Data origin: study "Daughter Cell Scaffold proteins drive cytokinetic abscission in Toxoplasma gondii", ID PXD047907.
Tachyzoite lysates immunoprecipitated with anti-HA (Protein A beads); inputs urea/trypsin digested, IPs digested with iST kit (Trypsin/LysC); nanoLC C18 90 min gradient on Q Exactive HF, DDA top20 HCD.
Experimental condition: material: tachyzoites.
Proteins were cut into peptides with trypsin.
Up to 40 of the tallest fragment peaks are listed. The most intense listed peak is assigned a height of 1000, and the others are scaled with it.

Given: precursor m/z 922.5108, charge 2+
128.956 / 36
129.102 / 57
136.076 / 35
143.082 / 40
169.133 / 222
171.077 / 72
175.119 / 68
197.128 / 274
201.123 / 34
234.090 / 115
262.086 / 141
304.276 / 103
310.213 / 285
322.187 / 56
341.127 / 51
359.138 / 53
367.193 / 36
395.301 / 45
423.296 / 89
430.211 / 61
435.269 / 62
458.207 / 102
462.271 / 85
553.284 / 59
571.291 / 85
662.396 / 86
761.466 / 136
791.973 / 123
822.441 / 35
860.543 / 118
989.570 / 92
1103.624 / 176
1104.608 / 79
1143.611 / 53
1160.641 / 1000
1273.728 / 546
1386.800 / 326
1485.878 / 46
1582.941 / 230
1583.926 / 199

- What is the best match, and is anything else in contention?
  * C[Carbamidomethyl]TPVLLGNEVVNLLFR | 0.99

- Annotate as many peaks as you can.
  169.133  int PV-CO
175.119  y1
197.128  int PV
234.090  a2
262.086  b2
310.213  int PVL
322.187  y2
341.127  b3-H2O
359.138  b3
423.296  int PVLL
430.211  a4
435.269  y3
458.207  b4
553.284  b5-H2O
571.291  b5
662.396  y5
761.466  y6
791.973  y14++
860.543  y7
989.570  y8
1103.624  y9
1143.611  y10-NH3
1160.641  y10
1273.728  y11
1386.800  y12
1485.878  y13
1582.941  y14

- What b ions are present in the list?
  b2, b3, b4 and b5.

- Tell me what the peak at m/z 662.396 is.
  m/z 662.396 is y5: the last 5 residues (NLLFR), charge 1+.